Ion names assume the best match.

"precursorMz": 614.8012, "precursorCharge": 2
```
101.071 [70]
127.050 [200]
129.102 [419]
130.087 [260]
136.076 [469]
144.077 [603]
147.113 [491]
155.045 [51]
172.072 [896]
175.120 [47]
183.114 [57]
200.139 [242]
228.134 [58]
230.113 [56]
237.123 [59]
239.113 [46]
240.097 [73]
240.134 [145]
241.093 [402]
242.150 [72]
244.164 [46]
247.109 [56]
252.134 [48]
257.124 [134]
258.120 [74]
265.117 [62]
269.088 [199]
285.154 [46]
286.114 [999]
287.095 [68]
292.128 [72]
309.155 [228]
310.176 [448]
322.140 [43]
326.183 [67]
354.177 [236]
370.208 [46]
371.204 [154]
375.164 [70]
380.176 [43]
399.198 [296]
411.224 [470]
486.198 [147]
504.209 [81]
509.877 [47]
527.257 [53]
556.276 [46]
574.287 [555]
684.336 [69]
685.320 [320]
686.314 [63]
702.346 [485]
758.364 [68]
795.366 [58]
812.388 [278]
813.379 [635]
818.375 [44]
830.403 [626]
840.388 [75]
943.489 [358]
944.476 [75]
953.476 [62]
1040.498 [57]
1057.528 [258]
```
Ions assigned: y1+ = 147.11 | y2+ = 310.18 | y3+ = 411.22 | y4+ = 574.29 | y5+ = 702.35 | y6+ = 830.40 | y7+ = 943.49 | y8+ = 1057.53 | b2+ = 172.07 | b3+ = 286.11 | b4+ = 399.20 | b5+ = 527.26 | b7+ = 818.38 | y1-H2O+ = 129.10 | y1-NH3+ = 130.09 | y4-H2O+ = 556.28 | y5-H2O+ = 684.34 | y5-NH3+ = 685.32 | y6-H2O+ = 812.39 | y6-NH3+ = 813.38 | y8-NH3+ = 1040.50 | b3-NH3+ = 269.09 | a2+ = 144.08 | a3+ = 258.12 | a4+ = 371.20 | int NI-CO = 200.14 | int NI = 228.13 | int YT-CO = 237.12 | int IQ = 242.15 | int YT-H2O = 247.11 | int QQ = 257.12 | int YT = 265.12 | int GNI = 285.15 | int QY = 292.13 | int IQQ = 370.21 | imm. Q = 101.07 | imm. Y = 136.08
Plausible peptides:
1. [+57.0215]-GGNIQQYTYK [medium]

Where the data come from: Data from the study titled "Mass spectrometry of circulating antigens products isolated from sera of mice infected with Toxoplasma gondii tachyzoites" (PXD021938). Serum collected 60 h post-infection was depleted of antibodies with Protein G agarose, immunoprecipitated with anti-ESA mouse serum on Protein G beads, separated by 10% SDS-PAGE, and analysed by LC-MS/MS on a Q Exactive HF. Sample conditions: organism: Mus musculus infected with Toxoplasma gondii; material: serum; treatment: infection with T. gondii RH tachyzoites; time: 60 h post-infection; extract: immunoprecipitation with anti-ESA mouse serum, SDS-PAGE. Peptides were produced with trypsin as the protease. Instrument used: Q Exactive HF.